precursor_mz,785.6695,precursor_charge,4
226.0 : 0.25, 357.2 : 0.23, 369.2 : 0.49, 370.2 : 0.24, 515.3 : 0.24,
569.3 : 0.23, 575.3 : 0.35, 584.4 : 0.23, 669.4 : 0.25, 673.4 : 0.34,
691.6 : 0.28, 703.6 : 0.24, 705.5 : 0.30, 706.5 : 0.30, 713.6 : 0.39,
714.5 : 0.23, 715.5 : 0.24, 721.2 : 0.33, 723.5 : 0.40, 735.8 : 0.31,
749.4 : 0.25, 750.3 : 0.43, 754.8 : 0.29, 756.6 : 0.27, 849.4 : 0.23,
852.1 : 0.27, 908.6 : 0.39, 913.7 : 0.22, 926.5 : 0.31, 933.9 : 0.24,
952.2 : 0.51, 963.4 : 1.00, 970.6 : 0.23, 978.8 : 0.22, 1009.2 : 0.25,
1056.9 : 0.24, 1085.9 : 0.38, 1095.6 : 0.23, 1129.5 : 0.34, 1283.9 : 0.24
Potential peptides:
#1 [Carbamidomethyl]-PVDLSKWSGPLSLQEVDERPQHPLQVK (leaning)
Observed mass: 3138.649 Da
Marked peaks: 584.4 (y_5), 721.2 (y_6), 849.4 (y_7), 723.5 (y_12++), 852.1 (y_14++), 908.6 (y_15++), 952.2 (y_16++), 1056.9 (y_18++), 705.5 (y_18+++), 1085.9 (y_19++), 1129.5 (y_20++), 369.2 (b_3), 569.3 (b_5), 970.6 (b_8), 357.2 (y_3-NH3), 226.0 (a_2), 669.4 (a_6)

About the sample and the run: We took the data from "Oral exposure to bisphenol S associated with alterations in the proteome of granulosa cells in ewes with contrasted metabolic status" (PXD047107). Sampled organism(s): Ovis aries. Enzyme: trypsin. Instrument of acquisition: LTQ Orbitrap Velos. Fragment masses are of low resolution, good to about 0.5 m/z.